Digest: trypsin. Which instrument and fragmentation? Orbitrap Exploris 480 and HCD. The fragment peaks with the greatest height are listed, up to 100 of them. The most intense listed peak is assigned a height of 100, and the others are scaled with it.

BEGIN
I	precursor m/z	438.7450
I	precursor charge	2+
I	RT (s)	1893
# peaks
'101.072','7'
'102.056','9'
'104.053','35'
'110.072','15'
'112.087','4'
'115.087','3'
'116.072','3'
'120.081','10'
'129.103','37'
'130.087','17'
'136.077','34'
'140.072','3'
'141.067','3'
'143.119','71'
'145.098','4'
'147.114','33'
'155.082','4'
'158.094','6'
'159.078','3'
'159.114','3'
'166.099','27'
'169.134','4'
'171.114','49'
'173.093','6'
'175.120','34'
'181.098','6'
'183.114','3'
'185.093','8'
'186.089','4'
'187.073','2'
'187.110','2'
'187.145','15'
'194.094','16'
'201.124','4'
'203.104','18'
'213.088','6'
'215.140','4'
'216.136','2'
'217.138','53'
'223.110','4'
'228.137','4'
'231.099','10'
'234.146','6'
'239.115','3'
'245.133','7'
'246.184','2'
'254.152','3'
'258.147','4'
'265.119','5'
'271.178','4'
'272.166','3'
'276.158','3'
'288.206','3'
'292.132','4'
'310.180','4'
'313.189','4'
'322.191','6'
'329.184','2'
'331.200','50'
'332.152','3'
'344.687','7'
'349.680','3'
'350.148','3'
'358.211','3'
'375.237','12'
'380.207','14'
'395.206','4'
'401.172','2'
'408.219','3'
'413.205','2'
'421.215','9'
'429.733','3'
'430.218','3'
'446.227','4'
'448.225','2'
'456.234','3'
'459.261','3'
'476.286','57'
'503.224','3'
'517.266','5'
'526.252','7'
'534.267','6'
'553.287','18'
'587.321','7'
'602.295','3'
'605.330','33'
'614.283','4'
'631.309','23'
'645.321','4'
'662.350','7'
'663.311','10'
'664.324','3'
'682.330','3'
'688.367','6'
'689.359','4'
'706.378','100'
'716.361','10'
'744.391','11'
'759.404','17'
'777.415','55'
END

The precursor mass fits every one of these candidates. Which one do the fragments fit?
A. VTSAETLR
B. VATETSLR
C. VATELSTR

B

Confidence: confident, 99%
Explained peaks: imm(E) (102.06) | imm(R-NH3) (112.09) | a2 (143.12) | internal-AT-CO (145.10) | internal-AT-H2O (155.08) | y1-NH3 (158.09) | b2 (171.11) | internal-AT (173.09) | y1 (175.12) | internal-SL-H2O (183.11) | internal-SL (201.12) | internal-TE-CO (203.10) | internal-TE-H2O (213.09) | internal-TE (231.10) | b3-H2O (254.15) | y2-NH3 (271.18) | b3 (272.17) | y2 (288.21) | y6-H2O^2 (344.69) | y3-NH3 (358.21) | y3 (375.24) | y7-H2O^2 (380.21) | y4-NH3 (459.26) | y4 (476.29) | y5-H2O (587.32) | y5 (605.33) | y6-H2O (688.37) | y6 (706.38) | y7-H2O (759.40) | y7 (777.42)